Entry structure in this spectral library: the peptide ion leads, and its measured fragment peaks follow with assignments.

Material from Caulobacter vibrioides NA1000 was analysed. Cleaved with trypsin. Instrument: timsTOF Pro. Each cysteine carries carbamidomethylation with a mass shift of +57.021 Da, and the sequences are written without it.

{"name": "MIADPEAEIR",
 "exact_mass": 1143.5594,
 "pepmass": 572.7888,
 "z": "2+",
 "ions": [[199.173, 22], [217.134, 75, "a2"], [227.104, 24], [240.133, 25], [245.128, 74, "b2"], [245.140, 27], [272.166, 18], [277.086, 23], [285.167, 19], [288.202, 22, "y2"], [303.179, 21], [309.139, 26], [310.212, 31], [325.186, 19], [345.681, 35], [353.217, 25], [357.694, 108, "y6^2"], [371.195, 32], [371.231, 52], [379.234, 21], [384.187, 19], [397.210, 25, "int IADP"], [414.269, 19], [423.190, 20], [431.196, 99, "b4"], [438.810, 19], [465.156, 19], [475.226, 127], [488.281, 177, "y4"], [499.219, 35], [520.248, 29], [527.359, 31], [541.334, 23], [564.274, 23, "prec-17^2"], [567.276, 20], [574.828, 26], [590.250, 212], [590.266, 32], [595.326, 22], [613.247, 21], [617.323, 115, "y5"], [617.418, 19], [657.341, 19], [658.330, 25], [658.351, 26], [670.298, 23], [703.336, 174], [703.433, 23], [714.376, 1000, "y6"], [714.406, 28], [771.429, 20], [774.375, 246], [787.399, 19], [829.407, 219, "y7"], [842.373, 36], [887.464, 40], [900.439, 831, "y8"], [900.488, 35], [910.412, 32], [974.497, 148], [975.476, 19], [1000.528, 20], [1013.518, 98, "y9"], [1014.540, 28]]}
ID confidence: 0.99

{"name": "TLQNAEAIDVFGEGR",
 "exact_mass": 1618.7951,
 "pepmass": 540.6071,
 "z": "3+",
 "ions": [[246.081, 66], [284.141, 69], [294.174, 58], [300.151, 66], [323.954, 64], [327.205, 82], [332.993, 70], [345.146, 66], [360.194, 71], [398.189, 57], [418.205, 653, "y4"], [427.170, 169], [428.152, 75], [433.733, 67], [439.238, 62, "b4-18"], [450.210, 73], [461.210, 59], [469.200, 95], [486.267, 61], [491.224, 68], [497.207, 74], [499.251, 61], [507.232, 476], [507.643, 73], [509.234, 73], [509.251, 155], [514.270, 73], [528.273, 92, "b5"], [547.252, 57, "y5-18"], [551.327, 66], [558.254, 86], [558.276, 94], [565.272, 1000, "y5"], [577.333, 65], [582.357, 229], [584.278, 60], [584.376, 82], [606.293, 166], [606.301, 458], [616.293, 63], [639.315, 86, "y12^2"], [654.405, 64], [657.322, 118, "b6"], [664.340, 574, "y6"], [665.367, 69], [671.283, 70], [693.319, 57], [710.343, 57, "b7-18"], [719.396, 226], [722.384, 87], [728.344, 83], [728.364, 186, "b7"], [729.353, 195], [742.396, 137], [762.424, 63], [768.421, 189], [769.390, 59], [779.368, 427, "y7"], [787.397, 89], [788.370, 82], [900.471, 179], [956.474, 70, "b9"], [1040.541, 89], [1340.694, 268]]}
ID confidence: 0.99

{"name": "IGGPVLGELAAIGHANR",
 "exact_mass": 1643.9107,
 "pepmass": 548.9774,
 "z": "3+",
 "ions": [[282.142, 149, "int LGE-18"], [283.175, 146], [288.204, 285], [297.190, 184], [299.172, 136], [300.153, 146, "int LGE"], [329.147, 247], [360.197, 237, "y3"], [396.262, 328, "a5"], [409.237, 104], [413.245, 114], [424.255, 187, "b5"], [426.221, 124], [448.261, 101], [453.277, 146], [454.235, 93], [454.266, 129], [454.745, 169], [468.243, 116], [473.269, 159, "y14^3"], [480.229, 149, "y4-17"], [480.322, 124], [483.298, 114], [484.283, 215], [487.334, 164], [492.609, 258], [497.256, 134, "y4"], [512.469, 134], [540.310, 159], [554.280, 755, "y5"], [554.801, 874, "y11^2"], [558.362, 99], [582.322, 240], [584.344, 109], [609.368, 124], [611.337, 470, "y12^2"], [613.676, 114], [617.350, 245], [652.890, 141], [680.402, 205], [705.337, 106], [712.382, 119], [716.441, 152], [720.409, 109], [723.393, 205, "b8"], [726.408, 222], [738.391, 273, "y7"], [743.396, 124], [749.443, 164], [757.899, 111, "y16-17^2"], [766.418, 677, "y16^2"], [809.442, 856, "y8"], [847.460, 169], [859.473, 109], [865.472, 141], [872.510, 179], [879.495, 106], [900.516, 119], [922.529, 1000, "y9"], [1108.579, 546, "y11"], [1111.628, 111], [1221.671, 136, "y12"], [1332.711, 649], [1474.813, 717, "y15"]]}
ID confidence: 0.99